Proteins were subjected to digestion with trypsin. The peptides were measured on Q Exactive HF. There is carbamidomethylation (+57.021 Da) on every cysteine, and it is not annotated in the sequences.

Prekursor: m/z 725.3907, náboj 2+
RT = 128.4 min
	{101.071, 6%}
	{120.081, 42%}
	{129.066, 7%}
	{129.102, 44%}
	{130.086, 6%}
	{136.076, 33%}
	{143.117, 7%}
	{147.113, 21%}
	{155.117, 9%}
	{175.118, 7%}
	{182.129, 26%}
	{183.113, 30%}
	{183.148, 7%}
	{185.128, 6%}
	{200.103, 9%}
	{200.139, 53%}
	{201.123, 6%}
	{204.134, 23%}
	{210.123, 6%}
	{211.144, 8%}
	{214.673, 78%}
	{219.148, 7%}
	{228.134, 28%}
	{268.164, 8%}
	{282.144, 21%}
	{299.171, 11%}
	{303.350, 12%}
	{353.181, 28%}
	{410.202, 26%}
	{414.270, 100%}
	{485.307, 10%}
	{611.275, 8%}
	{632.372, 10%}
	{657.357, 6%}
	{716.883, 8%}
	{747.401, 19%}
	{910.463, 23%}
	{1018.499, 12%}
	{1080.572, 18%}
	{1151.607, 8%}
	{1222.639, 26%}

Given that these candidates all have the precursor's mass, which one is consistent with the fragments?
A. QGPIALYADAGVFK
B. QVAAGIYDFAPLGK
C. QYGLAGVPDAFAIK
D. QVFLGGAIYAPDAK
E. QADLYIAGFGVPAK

B - QVAAGIYDFAPLGK. Matched b and y fragment ions: 1 for A, 12 for B, 1 for C, 3 for D and 3 for E.

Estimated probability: 99%
Fragment matches:
147.113 → y1
204.134 → y2
414.270 → y4
485.307 → y5
632.372 → y6
747.401 → y7
910.463 → y8
1080.572 → y10
1151.607 → y11
1222.639 → y12
228.134 → b2
299.171 → b3
129.102 → y1-H2O
130.086 → y1-NH3
210.123 → b2-H2O
282.144 → b3-NH3
353.181 → b4-NH3
410.202 → b5-NH3
1018.499 → b10-H2O
101.071 → a1
200.139 → a2
129.066 → int(AG)
183.148 → int(PL-CO)
200.103 → int(AAG)
211.144 → int(PL)
268.164 → int(PLG)
120.081 → immonium F
136.076 → immonium Y